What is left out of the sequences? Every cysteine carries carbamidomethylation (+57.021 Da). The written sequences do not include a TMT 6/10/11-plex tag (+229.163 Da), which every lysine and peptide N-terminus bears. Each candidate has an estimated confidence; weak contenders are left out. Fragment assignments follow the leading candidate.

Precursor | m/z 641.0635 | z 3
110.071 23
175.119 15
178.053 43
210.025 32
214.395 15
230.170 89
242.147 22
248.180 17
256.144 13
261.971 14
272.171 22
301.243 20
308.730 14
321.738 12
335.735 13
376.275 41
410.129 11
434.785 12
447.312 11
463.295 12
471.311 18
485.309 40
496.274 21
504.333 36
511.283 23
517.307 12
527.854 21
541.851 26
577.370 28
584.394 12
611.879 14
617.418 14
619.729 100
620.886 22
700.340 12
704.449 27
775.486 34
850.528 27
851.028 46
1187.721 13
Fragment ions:
ion	m/z
y1	376.275
y2	504.333
y3	617.418
y4	704.449
y5	775.486
y9	1187.721
b5 2+	517.307
prec-CH4SO 3+	619.729
cleaved tag	230.170
First choice: M[Oxidation]KPTTIASLQK (secure)
Modified residues: oxidation on M1
Formula: C77[13C]12H156N17[15N]3O23S
Calculated monoisotopic mass: 1920.1687 Da
Share of listed intensity explained: 37%
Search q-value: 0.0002
Residues the ladder does not order: M1-K2, P3-T5

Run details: The proteins were cleaved with trypsin.